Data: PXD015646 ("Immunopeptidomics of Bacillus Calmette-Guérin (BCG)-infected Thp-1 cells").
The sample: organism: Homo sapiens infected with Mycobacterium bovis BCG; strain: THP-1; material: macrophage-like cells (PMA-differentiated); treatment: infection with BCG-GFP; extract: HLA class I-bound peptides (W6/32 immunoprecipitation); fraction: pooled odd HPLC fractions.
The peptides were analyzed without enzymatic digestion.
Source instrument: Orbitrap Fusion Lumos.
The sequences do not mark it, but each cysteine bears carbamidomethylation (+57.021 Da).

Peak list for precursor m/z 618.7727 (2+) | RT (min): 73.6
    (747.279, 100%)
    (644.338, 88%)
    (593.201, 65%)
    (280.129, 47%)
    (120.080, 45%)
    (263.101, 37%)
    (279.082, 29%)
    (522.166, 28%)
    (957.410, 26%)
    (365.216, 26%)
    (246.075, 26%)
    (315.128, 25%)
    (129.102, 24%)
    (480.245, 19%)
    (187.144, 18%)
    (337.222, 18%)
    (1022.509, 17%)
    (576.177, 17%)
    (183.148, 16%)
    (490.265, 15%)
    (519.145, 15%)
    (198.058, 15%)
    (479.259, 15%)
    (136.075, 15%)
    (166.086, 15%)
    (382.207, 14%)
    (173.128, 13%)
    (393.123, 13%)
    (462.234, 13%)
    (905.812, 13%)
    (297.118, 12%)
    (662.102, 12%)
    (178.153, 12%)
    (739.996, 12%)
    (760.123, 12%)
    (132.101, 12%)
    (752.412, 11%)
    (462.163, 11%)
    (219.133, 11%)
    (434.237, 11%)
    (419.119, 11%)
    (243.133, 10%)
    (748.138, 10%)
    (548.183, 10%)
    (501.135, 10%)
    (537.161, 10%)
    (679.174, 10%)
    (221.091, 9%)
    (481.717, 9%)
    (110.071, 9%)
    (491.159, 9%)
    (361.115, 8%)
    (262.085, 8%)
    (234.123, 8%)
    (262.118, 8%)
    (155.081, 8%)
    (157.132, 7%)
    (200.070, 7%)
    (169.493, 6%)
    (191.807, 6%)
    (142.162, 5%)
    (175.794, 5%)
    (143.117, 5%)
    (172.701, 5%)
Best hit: M[+15.9949]MNEAPGPINF (prob. 75%) / MM[+15.9949]NEAPGPINF (prob. 25%)
The site of the modification is ambiguous.
Marked peaks, taking the likeliest candidate: 166.09: y1, 280.13: y2, 490.27: y4, 644.34: y6, 279.08: b2, 393.12: b3, 522.17: b4, 593.20: b5, 747.28: b7, 957.41: b9, 262.12: y2-H2O, 263.10: y2-NH3, 576.18: b5-NH3, 155.08: int(PG), 297.12: int(NEA-H2O), 315.13: int(NEA), 365.22: int(PGPI), 382.21: int(GPIN), 479.26: int(PGPIN), 120.08: imm F